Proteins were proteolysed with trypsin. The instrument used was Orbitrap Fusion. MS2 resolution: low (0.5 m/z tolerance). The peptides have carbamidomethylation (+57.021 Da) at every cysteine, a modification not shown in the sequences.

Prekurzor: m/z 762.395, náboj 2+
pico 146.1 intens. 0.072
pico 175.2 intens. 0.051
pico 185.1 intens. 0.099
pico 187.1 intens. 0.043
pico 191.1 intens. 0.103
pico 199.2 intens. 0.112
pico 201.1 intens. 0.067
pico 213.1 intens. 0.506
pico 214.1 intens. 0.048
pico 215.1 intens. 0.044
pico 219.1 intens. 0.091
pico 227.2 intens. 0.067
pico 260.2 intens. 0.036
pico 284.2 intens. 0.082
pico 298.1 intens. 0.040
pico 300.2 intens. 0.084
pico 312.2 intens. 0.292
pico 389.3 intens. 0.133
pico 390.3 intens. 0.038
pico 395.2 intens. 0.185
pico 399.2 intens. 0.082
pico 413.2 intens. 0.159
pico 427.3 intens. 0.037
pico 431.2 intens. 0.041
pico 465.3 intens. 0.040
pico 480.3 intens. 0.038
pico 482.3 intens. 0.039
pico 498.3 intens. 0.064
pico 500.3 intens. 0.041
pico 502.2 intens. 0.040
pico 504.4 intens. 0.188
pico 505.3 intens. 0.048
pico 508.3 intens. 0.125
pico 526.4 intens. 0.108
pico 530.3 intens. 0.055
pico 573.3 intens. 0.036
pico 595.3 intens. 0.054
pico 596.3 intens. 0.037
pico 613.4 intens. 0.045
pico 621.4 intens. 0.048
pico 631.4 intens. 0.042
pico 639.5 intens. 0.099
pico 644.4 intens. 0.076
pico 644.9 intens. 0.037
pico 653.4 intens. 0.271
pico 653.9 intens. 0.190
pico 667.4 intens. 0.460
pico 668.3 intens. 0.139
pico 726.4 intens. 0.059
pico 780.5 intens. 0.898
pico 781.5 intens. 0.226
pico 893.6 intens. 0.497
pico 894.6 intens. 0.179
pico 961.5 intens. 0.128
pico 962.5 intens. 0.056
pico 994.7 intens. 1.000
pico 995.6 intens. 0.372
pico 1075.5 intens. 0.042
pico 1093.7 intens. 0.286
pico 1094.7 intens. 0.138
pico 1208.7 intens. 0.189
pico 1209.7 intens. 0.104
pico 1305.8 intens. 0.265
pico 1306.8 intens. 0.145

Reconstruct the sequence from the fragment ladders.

The precursor sits at m/z 762.395 with charge 2+, so the neutral mass is 1522.775 Da.

Stepping through the y ions from the C-terminus, beginning from water plus a proton (19.018):
y1 175.2: +156.2 = R
y3 389.3: +214.1 = tentatively D + V, or L/I + T, order unknown
y4 504.4: +115.1 = D
y5 667.4: +163.0 = Y
y6 780.5: +113.1 = L/I
y7 893.6: +113.1 = L/I
y8 994.7: +101.1 = T
y9 1093.7: +99.0 = V
y10 1208.7: +115.0 = D
y11 1305.8: +97.1 = P
From the final y ion to the full peptide (MH+): 218.0 = tentatively A + F, or A + M(+15.99), or M + S, order unknown

In the b series, reading runs from the N-terminus and begins at a proton (1.007):
b2 219.1: +218.1 = tentatively A + F, or A + M(+15.99), or M + S, order unknown
b4 431.2: +212.1 = tentatively D + P, or L/I + V, order unknown
b5 530.3: +99.1 = V
b6 631.4: +101.1 = T

Combined: <gap 218.1>PDVTLLYD<gap 214.1>R. These steps give only the mass of each gap. L is written for L/I.

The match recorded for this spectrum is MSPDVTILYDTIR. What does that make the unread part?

MS weighs 218.073, for the gap of 218.1.
TI weighs 214.132, for the gap of 214.1.
Its calculated mass is 1522.770 Da, and the precursor gives 1522.775.

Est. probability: 0.99
Peak assignments:
- y1, 175.2
- a2, 191.1
- b2-H2O, 201.1
- b2, 219.1
- b3-H2O, 298.1
- y3, 389.3
- y3 isotope, 390.3
- b4-H2O, 413.2
- b4, 431.2
- y4, 504.4
- y4 isotope, 505.3
- b5, 530.3
- b6-H2O, 613.4
- b6, 631.4
- y11-H2O²⁺, 644.4
- y11²⁺, 653.4
- y5, 667.4
- y5 isotope, 668.3
- b7-H2O, 726.4
- y6, 780.5
- y6 isotope, 781.5
- y7, 893.6
- y7 isotope, 894.6
- y8, 994.7
- y8 isotope, 995.6
- y9, 1093.7
- y9 isotope, 1094.7
- y10, 1208.7
- y10 isotope, 1209.7
- y11, 1305.8
- y11 isotope, 1306.8